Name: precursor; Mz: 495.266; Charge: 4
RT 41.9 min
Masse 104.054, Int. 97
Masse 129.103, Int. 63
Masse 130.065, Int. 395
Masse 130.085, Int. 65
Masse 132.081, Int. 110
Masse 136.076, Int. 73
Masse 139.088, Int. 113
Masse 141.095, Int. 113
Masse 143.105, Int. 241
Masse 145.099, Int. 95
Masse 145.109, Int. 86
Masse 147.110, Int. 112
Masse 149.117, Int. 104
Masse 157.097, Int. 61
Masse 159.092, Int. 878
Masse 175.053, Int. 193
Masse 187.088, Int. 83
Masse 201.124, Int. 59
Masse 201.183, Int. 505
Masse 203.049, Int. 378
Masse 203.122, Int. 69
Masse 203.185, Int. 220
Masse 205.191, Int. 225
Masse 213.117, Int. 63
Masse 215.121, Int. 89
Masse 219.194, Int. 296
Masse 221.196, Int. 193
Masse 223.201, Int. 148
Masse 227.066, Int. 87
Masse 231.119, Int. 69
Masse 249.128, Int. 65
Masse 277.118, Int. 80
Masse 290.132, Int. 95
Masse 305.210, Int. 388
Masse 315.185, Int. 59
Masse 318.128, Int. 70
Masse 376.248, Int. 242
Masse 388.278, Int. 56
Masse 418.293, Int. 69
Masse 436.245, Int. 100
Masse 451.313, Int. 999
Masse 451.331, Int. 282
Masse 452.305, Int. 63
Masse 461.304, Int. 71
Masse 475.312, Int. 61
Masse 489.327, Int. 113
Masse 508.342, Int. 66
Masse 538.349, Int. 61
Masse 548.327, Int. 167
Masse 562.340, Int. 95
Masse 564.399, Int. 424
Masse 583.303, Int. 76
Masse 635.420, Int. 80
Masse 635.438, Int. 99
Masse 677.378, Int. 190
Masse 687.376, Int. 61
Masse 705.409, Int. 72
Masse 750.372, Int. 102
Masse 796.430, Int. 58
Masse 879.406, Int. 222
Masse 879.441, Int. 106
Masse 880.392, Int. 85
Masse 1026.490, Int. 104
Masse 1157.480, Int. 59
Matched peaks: 451.313 (y1), 564.399 (y2), 635.438 (y3), 203.049 (b1), 750.372 (b3), 879.406 (b4), 1026.490 (b5), 175.053 (a1), 677.378 (internal-DK(itraq8)E), 104.054 (imm(M)), 159.092 (imm(W)), 305.210 (tag ion)
Suggested sequence: (ac)-C(cam)DK(itraq8)EFMWALK(itraq8) (fairly high)
Molecular formula: C76[13C]14H140N20[15N]2O23S2; Calculated mass: 1977.0314 Da; Share of listed intensity explained: 40%; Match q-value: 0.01; Source protein: Myotrophin (MTPN, A0ABI7WJ49)

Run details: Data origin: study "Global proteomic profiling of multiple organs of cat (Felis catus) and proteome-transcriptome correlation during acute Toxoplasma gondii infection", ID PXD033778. The analysed material came from Felis catus. The sample: time: 7 days post-infection. The sample was digested using trypsin. The data come from TripleTOF 5600.